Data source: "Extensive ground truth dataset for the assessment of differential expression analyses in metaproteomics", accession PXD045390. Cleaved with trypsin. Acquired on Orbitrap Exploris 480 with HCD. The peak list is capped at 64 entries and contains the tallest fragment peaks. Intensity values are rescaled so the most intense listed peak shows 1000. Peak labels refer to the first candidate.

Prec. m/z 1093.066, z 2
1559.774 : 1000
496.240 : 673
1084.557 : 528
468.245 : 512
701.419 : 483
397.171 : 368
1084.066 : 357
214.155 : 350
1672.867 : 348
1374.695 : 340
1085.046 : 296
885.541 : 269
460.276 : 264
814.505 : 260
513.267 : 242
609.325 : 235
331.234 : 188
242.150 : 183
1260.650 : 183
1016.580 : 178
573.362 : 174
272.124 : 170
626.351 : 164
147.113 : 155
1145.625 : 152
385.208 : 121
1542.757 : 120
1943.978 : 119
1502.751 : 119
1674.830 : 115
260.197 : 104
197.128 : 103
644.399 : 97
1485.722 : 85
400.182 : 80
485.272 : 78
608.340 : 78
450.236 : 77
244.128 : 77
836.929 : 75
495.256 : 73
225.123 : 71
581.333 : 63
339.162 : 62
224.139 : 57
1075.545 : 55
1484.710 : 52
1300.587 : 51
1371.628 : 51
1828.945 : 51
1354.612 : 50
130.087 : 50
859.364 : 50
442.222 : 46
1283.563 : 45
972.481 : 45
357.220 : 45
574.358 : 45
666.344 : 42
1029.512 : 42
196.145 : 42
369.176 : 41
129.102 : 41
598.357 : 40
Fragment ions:
  147.113 y1
  260.197 y2
  331.234 y3
  460.276 y4
  573.362 y5
  644.399 y6
  701.419 y7
  814.505 y8
  885.541 y9
  1016.580 y10
  1145.625 y11
  1260.650 y12
  1374.695 y13
  1502.751 y14
  1559.774 y15
  1672.867 y16
  836.929 y16(2+)
  1828.945 y18
  1943.978 y19
  242.150 b2
  513.267 b5
  626.351 b6
  1300.587 b12
  1371.628 b13
  1484.710 b14
  129.102 y1-H2O
  130.087 y1-NH3
  1485.722 y14-NH3
  1542.757 y15-NH3
  224.139 b2-H2O
  225.123 b2-NH3
  339.162 b3-H2O
  397.171 b4-NH3
  495.256 b5-H2O
  496.240 b5-NH3
  608.340 b6-H2O
  609.325 b6-NH3
  666.344 b7-NH3
  1283.563 b12-NH3
  214.155 a2
  485.272 a5
  598.357 a6
  1084.066 parent-H2O(2+)
  1084.557 parent-NH3(2+)
  272.124 internal N(+0.98)GV
  385.208 internal IN(+0.98)GV
Best hit: QIN(+0.98)GVIGQNDEMALGAIEAIK (0.98)
Elemental formula: C93H157N25O33S | Explained intensity: 83% | Cleavages seen: 18 of 20 | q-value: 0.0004